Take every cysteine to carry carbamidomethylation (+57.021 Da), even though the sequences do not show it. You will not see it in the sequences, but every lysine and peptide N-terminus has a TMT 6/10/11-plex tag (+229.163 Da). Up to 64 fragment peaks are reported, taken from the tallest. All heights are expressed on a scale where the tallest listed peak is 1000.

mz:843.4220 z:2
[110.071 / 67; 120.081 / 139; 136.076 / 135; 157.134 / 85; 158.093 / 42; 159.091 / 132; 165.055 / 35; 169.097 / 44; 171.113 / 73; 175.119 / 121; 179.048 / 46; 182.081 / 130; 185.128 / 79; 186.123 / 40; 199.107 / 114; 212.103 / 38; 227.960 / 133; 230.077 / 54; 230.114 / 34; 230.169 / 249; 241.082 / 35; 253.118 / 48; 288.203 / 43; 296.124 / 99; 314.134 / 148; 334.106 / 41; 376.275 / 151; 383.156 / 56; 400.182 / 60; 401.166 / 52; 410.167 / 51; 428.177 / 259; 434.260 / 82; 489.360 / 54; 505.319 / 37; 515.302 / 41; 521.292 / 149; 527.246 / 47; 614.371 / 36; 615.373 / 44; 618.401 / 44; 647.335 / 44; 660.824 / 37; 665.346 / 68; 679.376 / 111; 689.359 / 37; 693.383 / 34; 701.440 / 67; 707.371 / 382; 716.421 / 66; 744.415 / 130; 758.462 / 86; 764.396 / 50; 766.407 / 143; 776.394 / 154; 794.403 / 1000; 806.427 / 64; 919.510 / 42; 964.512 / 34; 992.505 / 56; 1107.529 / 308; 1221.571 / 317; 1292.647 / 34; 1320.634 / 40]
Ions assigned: 794.403: b5, 707.371: b4, 1221.571: b9, 1107.529: b8, 428.177: int. PTDN, 230.169: whole tag, 776.394: b5-H2O, 521.292: b3, 314.134: int. PTD, 766.407: a5, 120.081: imm F, 136.076: imm Y, 159.091: imm W, 182.081: y1, 199.107: int. PT, 679.376: a4, 296.124: int. PTD-H2O, 157.134: int. IA-CO, 434.260: b2, 185.128: int. IA, 171.113: int. PT-CO, 992.505: b7, 230.077: int. DN, 401.166: int. SPTD, 253.118: y2, 527.246: int. PTDNV, 1320.634: b10, 689.359: b4-H2O, 1292.647: a10, 964.512: a7
Peptide: GFSWSPTDNVIAY, probability 0.99
Molecular formula: C76[13C]4H113N16[15N]O23
Precursor error: -0.3 ppm
Explained intensity: 70%
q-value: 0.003
Order not fixed by the main ion series: G1-F2, P6-T7

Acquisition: Species sampled: Drosophila melanogaster. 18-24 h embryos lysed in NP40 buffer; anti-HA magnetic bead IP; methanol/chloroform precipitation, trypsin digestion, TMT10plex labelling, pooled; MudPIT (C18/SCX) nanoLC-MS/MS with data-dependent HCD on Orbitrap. Experimental condition: material: embryos; time: 18-24 h after egg laying; extract: anti-HA immunoprecipitation; mixed conditions: BRWD3-HA IP and Oregon-R control IP, 3 replicates each. Cleaved with trypsin. Spectra were acquired by HCD fragmentation; the instrument was Orbitrap Fusion.